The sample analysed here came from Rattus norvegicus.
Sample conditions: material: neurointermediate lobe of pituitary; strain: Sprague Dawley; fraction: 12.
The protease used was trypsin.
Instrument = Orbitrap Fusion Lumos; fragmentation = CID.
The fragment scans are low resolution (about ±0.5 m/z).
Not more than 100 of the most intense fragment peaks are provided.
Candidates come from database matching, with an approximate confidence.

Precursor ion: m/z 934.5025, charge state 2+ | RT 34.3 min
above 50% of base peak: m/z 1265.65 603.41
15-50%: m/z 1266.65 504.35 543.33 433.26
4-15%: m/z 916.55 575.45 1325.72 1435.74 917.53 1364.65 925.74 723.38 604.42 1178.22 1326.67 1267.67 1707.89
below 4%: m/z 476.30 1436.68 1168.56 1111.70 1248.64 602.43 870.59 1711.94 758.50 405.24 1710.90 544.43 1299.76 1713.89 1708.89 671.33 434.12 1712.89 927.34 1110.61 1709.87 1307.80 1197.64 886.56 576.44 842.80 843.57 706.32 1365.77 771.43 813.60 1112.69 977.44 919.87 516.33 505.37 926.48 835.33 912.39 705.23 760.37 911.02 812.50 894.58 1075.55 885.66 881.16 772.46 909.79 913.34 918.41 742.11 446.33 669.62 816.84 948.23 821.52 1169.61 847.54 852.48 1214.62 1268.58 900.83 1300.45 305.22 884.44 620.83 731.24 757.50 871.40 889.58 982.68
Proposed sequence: (tmtpro)-QAVPGPQQSQPPSSR (confident)
Monoisotopic mass: 1866.9873 Da; Error: +1.7 ppm; Matched intensity: 72%; Cleavages seen: 8 of 14; Source protein: Protein bassoon (Bsn, O88778); Protein's organism: Rattus norvegicus; Neutral mass: 1866.990 Da
Annotation: 405.24 (a1); 433.26 (b1); 434.12 (b1 isotope); 476.30 (a2); 504.35 (b2); 505.37 (b2 isotope); 543.33 (y5); 544.43 (y5 isotope); 575.45 (a3); 603.41 (b3); 604.42 (b3 isotope); 671.33 (y6); 758.50 (y7); 925.74 (parent-H2O++); 1111.70 (y10); 1112.69 (y10 isotope); 1168.56 (y11); 1169.61 (y11 isotope); 1248.64 (y12-NH3); 1265.65 (y12); 1266.65 (y12 isotope); 1325.72 (b10); 1326.67 (b10 isotope); 1364.65 (y13); 1365.77 (y13 isotope); 1435.74 (y14); 1436.68 (y14 isotope)